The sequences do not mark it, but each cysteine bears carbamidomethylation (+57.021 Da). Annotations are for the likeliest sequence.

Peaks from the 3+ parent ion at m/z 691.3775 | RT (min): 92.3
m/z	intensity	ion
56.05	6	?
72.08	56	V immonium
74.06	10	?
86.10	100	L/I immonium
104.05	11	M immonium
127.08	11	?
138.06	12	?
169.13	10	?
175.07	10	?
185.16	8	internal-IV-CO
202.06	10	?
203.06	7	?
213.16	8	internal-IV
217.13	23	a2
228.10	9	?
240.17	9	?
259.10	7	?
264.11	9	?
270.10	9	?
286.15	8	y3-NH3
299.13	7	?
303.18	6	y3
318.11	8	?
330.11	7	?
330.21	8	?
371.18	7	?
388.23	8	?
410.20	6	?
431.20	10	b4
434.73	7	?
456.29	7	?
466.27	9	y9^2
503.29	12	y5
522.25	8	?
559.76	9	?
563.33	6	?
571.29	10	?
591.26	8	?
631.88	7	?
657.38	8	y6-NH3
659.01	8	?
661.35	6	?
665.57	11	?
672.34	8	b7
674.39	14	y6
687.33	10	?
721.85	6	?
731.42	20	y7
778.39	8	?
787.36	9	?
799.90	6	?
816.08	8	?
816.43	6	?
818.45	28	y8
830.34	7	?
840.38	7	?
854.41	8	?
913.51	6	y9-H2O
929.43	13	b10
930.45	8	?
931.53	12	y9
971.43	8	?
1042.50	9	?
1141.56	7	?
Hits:
1. IMDAGALGAEIVLSGK[Carbamyl]VTGAR	0.40
2. other	0.60
Neutral mass: 2071.111 Da

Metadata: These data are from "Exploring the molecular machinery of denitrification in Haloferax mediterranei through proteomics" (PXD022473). The origin of the sample is Haloferax mediterranei ATCC 33500. The study characterises the membrane proteome of the haloarchaeon Haloferax mediterranei grown anaerobically with nitrate (denitrifying conditions). Membranes were solubilised with Triton X-100 into micelles, which were enriched for denitrification enzymes by two anion-exchange chromatography steps, and the crude extract and eluates were analysed by LC-MS/MS. Conditions of this sample: strain: R-4 (ATCC 33500); material: membrane fraction (detergent micelles); genotype: wild type; treatment: anaerobic with 50 mM nitrate (denitrifying); time: 6 days anaerobic incubation; medium: 20% salt water with 0.5% yeast extract; extract: Triton X-100 solubilised membrane proteins; method: reversed-phase peptide LC, positive ESI QTOF, Auto MS/MS. Digested with trypsin. Fragmentation type: CID.